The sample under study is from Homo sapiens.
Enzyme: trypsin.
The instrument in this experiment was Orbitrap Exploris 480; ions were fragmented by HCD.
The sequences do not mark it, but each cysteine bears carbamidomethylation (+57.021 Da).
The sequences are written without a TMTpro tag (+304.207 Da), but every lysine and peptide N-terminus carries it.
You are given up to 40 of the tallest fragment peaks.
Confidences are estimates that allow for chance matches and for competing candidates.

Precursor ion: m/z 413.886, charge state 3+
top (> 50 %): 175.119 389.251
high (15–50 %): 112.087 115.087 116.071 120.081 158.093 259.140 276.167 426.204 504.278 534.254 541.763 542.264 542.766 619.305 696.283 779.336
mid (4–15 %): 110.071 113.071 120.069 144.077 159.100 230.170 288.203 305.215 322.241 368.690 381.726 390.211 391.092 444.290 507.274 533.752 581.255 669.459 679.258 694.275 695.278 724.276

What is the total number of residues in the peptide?
7 residues long.

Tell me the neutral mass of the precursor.
That works out to 1238.636 Da: (m/z − 1.00728) × 3.

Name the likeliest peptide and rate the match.
#1 RCDDLTR (prob. 99%)

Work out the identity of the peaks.
112.087	R-NH3 immonium
158.093	y1-NH3
175.119	y1
259.140	y2-NH3
276.167	y2
305.215	whole tag
368.690	b3++
389.251	y3
391.092	int. CDD
426.204	b4++
504.278	y4
619.305	y5
779.336	y6

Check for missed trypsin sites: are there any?
1 left uncut: after R1.